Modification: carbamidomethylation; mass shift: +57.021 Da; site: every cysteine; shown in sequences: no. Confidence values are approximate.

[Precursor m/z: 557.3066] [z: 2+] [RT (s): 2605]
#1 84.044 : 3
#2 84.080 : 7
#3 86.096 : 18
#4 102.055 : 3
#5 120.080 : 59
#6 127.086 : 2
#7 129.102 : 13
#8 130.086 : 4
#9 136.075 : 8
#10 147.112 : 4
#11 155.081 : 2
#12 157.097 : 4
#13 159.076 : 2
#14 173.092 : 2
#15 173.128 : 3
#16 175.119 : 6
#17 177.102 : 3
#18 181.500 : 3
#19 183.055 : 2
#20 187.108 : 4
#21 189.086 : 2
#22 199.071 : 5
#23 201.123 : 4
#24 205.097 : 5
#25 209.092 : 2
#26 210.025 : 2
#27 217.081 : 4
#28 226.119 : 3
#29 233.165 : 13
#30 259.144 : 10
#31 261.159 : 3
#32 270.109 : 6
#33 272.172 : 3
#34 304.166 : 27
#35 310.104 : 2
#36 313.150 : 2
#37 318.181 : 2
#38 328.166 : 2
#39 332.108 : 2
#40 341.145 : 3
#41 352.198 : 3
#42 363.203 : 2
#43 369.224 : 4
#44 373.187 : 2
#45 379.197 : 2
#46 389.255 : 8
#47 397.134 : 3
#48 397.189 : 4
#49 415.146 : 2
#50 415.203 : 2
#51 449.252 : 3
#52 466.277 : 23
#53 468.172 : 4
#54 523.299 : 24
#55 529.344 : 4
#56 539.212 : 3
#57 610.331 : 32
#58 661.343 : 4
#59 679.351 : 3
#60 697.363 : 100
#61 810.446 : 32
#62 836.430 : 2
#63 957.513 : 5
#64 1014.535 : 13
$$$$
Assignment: VGFISSGPPPR (secure, 99%)
Precursor error: +0.7 ppm | Share of listed intensity explained: 76% | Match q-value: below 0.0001 | Precursor neutral mass: 1112.599 Da
What each peak is:
mz,ion
175.119,y1
272.172,y2
369.224,y3
466.277,y4
523.299,y5
610.331,y6
697.363,y7
810.446,y8
957.513,y9
1014.535,y10
157.097,b2
304.166,b3
352.198,y3-NH3
449.252,y4-NH3
679.351,y7-H2O
129.102,a2
127.086,GP-CO internal
155.081,GP internal
173.128,IS-CO internal
177.102,GF-CO internal
201.123,IS internal
205.097,GF internal
233.165,FI-CO internal
261.159,FI internal
318.181,GFI internal
86.096,immonium L/I
120.080,immonium F

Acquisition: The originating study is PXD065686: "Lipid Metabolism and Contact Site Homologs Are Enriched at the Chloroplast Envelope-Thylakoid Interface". Material from Lathyrus oleraceus was analysed. Experimental condition: material: chloroplast membrane fraction; extract: sucrose gradient membrane fraction, in-gel tryptic digest. Enzyme: trypsin. These spectra were measured on Orbitrap Eclipse.